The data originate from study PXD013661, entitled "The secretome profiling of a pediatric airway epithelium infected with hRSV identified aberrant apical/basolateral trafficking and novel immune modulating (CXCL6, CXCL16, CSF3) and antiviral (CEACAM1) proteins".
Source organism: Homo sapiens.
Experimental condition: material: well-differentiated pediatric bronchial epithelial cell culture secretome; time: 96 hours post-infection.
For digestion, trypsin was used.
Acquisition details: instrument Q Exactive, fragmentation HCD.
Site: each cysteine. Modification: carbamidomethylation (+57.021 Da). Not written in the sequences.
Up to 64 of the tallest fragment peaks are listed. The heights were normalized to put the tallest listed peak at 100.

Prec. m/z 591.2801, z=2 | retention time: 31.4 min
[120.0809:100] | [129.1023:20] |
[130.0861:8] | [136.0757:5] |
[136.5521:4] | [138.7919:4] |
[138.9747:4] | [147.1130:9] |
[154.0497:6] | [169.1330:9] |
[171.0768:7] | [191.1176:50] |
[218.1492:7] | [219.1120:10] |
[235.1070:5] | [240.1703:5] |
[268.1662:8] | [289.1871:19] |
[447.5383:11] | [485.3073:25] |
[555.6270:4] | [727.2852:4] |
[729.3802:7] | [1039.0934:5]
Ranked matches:
1) AFSM(ox)DEPVAAK	almost certain
Elemental formula: C51H80N12O18S | Theoretical neutral mass: 1180.5434 Da | Mass error: +1.9 ppm | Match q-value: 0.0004 | Protein match: G-protein coupled receptor family C group 5 member C (GPRC5C, Q9NQ84) | Position in protein: 342-352 | Organism: Homo sapiens | Observed mass: 1180.546 Da | Order taken from the database: A1-F2, S3-M4, D5-E6, P7-V8
Fragment annotation:
m/z 120.0809: immonium F
m/z 129.1023: y1-H2O
m/z 130.0861: y1-NH3
m/z 147.1130: y1
m/z 191.1176: a2
m/z 218.1492: y2
m/z 219.1120: b2
m/z 235.1070: int. FS
m/z 268.1662: int. PVA
m/z 289.1871: y3
m/z 485.3073: y5
m/z 729.3802: y7